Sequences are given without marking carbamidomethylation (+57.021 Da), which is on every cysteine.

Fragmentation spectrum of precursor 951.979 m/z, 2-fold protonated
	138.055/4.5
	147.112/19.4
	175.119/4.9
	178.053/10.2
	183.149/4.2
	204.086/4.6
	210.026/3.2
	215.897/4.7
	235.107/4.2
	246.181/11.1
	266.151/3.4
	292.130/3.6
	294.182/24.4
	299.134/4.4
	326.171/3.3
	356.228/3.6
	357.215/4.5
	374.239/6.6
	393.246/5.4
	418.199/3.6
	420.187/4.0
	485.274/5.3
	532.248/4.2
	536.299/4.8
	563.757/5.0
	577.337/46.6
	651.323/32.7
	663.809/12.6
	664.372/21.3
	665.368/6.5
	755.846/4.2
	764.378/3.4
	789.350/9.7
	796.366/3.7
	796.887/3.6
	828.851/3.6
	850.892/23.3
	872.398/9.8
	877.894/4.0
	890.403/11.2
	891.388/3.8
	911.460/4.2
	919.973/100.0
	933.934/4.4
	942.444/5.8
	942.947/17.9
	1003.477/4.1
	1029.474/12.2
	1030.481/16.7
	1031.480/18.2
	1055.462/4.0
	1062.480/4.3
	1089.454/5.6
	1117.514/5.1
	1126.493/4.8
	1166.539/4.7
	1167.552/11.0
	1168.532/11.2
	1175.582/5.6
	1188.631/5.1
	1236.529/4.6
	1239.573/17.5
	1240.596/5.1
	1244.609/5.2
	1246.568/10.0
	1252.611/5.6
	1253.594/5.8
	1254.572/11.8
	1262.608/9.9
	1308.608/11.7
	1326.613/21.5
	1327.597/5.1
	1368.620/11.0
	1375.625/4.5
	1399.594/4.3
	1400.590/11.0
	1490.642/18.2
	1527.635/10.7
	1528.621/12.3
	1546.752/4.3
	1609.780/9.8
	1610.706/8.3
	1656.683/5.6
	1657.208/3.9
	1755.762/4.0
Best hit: HRLEDM[Oxidation]EQALSPSVFK [fairly confident]
Modifications: oxidation on M6
Theoretical neutral mass: 1901.9305 Da
Explained intensity: 46%
Source protein: Plasma protease C1 inhibitor (SERPING1, P05155)
Taxon: Homo sapiens
Precursor neutral mass: 1901.943 Da
Order taken from the database: H1-E4, M6-Q8, P12-S13
Assignments:
147.11: y1
294.18: y2
393.25: y3
577.34: y5
664.37: y6
1252.61: y11
536.30: b4
651.32: b5
1055.46: b8
1126.49: b9
563.76: b9^2
1239.57: b10
1326.61: b11
663.81: b11^2
755.85: b13^2
1609.78: b14
1188.63: y11-CH4SO
1175.58: b10-CH4SO
1262.61: b11-CH4SO
1308.61: b11-H2O
796.37: b14-H2O^2
796.89: b14-NH3^2
919.97: p-CH4SO^2

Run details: The sample derives from Homo sapiens. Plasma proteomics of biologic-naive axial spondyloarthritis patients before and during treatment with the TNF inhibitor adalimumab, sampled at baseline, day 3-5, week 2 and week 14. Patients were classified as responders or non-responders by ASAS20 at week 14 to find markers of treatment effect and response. Recorded for this sample: material: depleted plasma; treatment: adalimumab; clinical group: axial spondyloarthritis, responder. Digestion enzyme: trypsin. Mass spectrometer used: Q Exactive HF.